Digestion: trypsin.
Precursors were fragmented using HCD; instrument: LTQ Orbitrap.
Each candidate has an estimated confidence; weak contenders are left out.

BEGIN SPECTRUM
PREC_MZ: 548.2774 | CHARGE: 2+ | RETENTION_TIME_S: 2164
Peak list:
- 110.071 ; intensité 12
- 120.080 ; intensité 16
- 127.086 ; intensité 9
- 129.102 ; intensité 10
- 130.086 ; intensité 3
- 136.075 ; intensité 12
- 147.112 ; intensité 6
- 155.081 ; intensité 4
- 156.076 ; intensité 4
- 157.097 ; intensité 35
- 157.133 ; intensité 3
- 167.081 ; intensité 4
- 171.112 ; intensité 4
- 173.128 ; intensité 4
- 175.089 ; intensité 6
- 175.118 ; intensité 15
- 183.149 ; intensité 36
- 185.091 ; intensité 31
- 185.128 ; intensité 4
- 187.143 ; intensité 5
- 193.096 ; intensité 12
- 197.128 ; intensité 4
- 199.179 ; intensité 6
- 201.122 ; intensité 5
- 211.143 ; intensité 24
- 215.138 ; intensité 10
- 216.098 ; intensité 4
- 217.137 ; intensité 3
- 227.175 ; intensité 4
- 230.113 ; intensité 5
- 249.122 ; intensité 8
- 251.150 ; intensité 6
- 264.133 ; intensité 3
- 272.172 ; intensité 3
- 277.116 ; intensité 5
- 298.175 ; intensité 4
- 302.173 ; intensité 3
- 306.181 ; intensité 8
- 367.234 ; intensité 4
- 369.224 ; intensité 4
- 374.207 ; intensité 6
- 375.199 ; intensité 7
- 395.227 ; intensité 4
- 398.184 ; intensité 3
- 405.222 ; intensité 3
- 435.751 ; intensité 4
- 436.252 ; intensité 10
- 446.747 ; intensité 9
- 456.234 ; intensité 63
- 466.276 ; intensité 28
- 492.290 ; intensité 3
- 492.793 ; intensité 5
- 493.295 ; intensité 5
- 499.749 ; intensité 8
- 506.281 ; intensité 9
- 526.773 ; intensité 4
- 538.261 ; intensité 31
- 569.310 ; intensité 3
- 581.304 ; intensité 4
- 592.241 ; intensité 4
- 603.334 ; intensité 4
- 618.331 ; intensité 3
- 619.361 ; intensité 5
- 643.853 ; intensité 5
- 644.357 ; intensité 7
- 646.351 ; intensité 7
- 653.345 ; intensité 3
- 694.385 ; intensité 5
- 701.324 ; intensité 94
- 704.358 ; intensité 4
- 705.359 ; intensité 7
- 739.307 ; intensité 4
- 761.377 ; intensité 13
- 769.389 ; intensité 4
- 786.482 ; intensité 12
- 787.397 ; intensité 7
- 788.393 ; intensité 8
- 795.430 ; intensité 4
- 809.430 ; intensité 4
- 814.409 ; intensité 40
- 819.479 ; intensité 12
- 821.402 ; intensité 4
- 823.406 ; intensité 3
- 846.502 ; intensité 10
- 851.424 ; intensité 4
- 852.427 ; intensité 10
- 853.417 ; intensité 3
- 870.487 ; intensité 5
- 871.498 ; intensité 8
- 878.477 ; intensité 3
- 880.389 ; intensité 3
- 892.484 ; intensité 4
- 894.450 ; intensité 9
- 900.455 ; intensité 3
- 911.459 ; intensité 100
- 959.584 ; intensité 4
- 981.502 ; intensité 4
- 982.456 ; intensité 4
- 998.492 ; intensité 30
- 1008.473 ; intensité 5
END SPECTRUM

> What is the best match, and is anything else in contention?
PSPLYYAER [0.99]

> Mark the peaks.
136.075 [imm(Y)], 157.097 [a2], 167.081 [b2-H2O], 175.118 [y1], 183.149 [internal-PL-CO], 185.091 [b2], 211.143 [internal-PL], 264.133 [b3-H2O], 298.175 [internal-SPL], 367.234 [a4], 374.207 [internal-PLY], 375.199 [y3], 395.227 [b4], 456.234 [y7++], 499.749 [y8++], 538.261 [y4], 701.324 [y5], 814.409 [y6], 911.459 [y7], 998.492 [y8]

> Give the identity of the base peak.
What appears at m/z 911.459 is y7, namely the last 7 residues (PLYYAER), charge 1+.